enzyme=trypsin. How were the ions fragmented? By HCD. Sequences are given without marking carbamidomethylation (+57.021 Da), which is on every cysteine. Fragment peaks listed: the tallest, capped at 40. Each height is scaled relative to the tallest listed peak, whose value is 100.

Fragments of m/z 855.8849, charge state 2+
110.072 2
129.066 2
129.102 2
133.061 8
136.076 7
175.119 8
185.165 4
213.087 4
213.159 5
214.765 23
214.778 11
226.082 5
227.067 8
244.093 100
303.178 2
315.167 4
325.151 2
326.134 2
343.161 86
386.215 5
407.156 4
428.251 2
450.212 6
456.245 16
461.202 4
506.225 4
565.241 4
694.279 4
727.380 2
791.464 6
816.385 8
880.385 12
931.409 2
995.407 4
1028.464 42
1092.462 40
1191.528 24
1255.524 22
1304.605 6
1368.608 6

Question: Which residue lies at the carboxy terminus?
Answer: Residue: arginine (R).

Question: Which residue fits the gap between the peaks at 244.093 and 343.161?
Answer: That is a gap of 99.068, so it matches valine (V) (residue mass 99.068).

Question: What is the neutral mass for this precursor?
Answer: A neutral mass of 1709.755 Da follows from (m/z − 1.00728) × 2.

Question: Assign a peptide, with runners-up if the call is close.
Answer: DQVIYPDSVEDM[Oxidation]QR
Est. probability: 0.99

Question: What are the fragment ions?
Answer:
136.076: Imm-Y
175.119: y(1)
185.165: internal-VI-28
213.087: internal-PD
213.159: internal-VI
226.082: b(2)-18
227.067: b(2)-17
244.093: b(2)
303.178: y(2)
315.167: a(3)
325.151: b(3)-18
326.134: b(3)-17
343.161: b(3)
386.215: y(3)-64
428.251: a(4)
450.212: y(3)
456.245: b(4)
565.241: y(4)
694.279: y(5)
816.385: y(7)-64
880.385: y(7)
931.409: y(8)-64
995.407: y(8)
1028.464: y(9)-64
1092.462: y(9)
1191.528: y(10)-64
1255.524: y(10)
1304.605: y(11)-64
1368.608: y(11)